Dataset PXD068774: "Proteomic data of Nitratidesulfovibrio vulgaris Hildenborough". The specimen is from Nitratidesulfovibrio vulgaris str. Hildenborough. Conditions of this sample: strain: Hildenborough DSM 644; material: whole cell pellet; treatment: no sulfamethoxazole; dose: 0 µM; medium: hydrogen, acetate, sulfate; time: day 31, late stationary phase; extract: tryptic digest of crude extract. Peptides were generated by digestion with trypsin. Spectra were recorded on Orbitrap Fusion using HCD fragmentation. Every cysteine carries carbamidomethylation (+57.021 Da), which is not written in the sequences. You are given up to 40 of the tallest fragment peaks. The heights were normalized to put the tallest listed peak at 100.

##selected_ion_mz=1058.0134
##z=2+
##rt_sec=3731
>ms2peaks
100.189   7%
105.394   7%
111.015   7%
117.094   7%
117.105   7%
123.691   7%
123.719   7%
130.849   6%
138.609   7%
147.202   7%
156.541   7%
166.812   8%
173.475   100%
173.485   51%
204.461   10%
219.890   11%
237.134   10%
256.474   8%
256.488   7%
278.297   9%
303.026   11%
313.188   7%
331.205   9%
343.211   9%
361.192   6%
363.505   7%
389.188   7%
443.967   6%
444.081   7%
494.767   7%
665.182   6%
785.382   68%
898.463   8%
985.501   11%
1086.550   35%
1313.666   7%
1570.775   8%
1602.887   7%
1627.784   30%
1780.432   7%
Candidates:
#1 VTGMVGPCNITSLPSEEPAR | fairly confident
PTMs: only the fixed ones
Calculated mass: 2114.0136 Da
Precursor error: -0.7 ppm
Intensity explained: 33%
Cleavages seen: 8 of 19
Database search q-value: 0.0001
Protein's organism: Nitratidesulfovibrio vulgaris
Residues the ladder does not order: V1-M4, P7-I10, P14-E17, P18-R20
Fragment matches: [(785.382, "y7"), (1086.550, "y10"), (1627.784, "y15"), (985.501, "y9"), (343.211, "y3"), (1570.775, "y14"), (898.463, "y8"), (389.188, "b4"), (361.192, "a4")]